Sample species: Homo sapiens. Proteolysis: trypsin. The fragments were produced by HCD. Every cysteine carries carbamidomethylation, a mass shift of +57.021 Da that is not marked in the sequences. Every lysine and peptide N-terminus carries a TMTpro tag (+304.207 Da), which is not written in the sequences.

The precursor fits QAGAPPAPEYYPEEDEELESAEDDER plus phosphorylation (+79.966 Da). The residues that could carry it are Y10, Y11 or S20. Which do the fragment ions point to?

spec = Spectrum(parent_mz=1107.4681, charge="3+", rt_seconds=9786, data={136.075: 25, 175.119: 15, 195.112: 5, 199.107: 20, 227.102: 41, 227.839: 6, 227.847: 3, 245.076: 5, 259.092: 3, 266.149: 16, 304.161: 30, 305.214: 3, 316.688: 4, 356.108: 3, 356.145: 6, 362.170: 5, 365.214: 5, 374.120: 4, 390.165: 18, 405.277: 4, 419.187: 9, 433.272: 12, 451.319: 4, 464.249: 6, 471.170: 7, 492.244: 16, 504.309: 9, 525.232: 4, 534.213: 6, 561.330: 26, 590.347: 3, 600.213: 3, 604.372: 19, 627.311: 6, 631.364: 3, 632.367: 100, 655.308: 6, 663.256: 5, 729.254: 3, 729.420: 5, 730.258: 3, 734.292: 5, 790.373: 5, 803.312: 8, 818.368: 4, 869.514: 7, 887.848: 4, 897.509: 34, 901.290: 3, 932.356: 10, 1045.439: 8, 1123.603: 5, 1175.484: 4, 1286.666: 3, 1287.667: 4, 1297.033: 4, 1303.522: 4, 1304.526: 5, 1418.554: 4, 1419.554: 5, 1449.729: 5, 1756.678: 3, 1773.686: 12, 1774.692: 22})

The location is S20: QAGAPPAPEYYPEEDEELES(ph)AEDDER. ion(s): y7 at 901.290 and b11 at 1449.729 | fits: S20 | does not fit: Y11. A modification at S20 accounts for y7 at 901.290, b10 at 1286.666 and b11 at 1449.729, whereas one at Y10 does not.

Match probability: 99%
Peak assignments: immonium Y (136.075), y1 (175.119), int PP (195.112), int PE-28 (199.107), int PE (227.102), int ED (245.076), int EE (259.092), int APP (266.149), y2 (304.161), cleaved tag (305.214), int EED-18 (356.108), int PEE (356.145), int EED (374.120), int PEY (390.165), a1 (405.277), y3 (419.187), b1 (433.272), int PEED (471.170), int PPAPE (492.244), b2 (504.309), y4 (534.213), b3 (561.330), int PEEDE (600.213), a4 (604.372), b4 (632.367), int PPAPEY (655.308), y5 (663.256), int PEEDEE (729.254), b5 (729.420), y6 (734.292), y7-98 (803.312), a7 (869.514), b7 (897.509), y7 (901.290), y8-98 (932.356), y9-98 (1045.439), b9 (1123.603), b10 (1286.666), b10 iso1 (1287.667), y11-98 (1303.522), y11-98 iso1 (1304.526), y12-98 (1418.554), y12-98 iso1 (1419.554), b11 (1449.729), y15-98 (1773.686), y15-98 iso1 (1774.692)